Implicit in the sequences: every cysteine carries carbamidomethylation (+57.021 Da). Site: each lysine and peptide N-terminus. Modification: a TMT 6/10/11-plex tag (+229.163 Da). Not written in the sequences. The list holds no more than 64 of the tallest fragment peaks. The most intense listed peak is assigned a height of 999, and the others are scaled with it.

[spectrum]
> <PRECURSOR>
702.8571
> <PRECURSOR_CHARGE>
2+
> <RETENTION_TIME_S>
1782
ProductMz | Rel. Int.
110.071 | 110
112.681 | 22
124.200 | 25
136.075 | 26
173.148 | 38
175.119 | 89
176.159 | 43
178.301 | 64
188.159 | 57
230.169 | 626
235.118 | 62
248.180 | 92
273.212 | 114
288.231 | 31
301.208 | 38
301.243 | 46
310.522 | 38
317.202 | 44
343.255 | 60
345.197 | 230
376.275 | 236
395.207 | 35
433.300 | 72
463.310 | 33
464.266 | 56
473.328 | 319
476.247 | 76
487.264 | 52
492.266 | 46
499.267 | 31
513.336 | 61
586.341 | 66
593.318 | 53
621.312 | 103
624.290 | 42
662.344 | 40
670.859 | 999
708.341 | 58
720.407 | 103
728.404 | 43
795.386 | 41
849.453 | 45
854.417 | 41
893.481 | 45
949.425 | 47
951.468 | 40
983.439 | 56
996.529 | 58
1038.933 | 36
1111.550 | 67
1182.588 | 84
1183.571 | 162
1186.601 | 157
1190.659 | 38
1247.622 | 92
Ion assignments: 376.275 y_1+; 345.197 b_1+; 492.266 b_2+; 621.312 b_3+; 708.341 b_4+; 795.386 b_5+; 720.407 y_5-CH4SO+; 849.453 y_6-CH4SO+; 317.202 a_1+; 464.266 a_2+; 593.318 a_3+; 670.859 precursor-CH4SO++; 230.169 intact tag
Possible peptides:
  DFESSSM[Oxidation]K	0.98
Formula: C54[13C]8H99N11[15N]2O21S; Calculated monoisotopic mass: 1403.7008 Da; Precursor error: -0.8 ppm; Explained intensity: 49%; Backbone bonds with an ion: 6 of 7; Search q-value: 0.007

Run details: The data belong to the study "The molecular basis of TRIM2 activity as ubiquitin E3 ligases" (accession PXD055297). Species in the dataset: Homo sapiens and Mus musculus. Sample conditions: method: TMT isobaric labelling, high pH reversed-phase fractionation, nanoLC-MS/MS DDA; fraction: fraction 10. Proteins were proteolysed with trypsin. Ion dissociation was performed by HCD.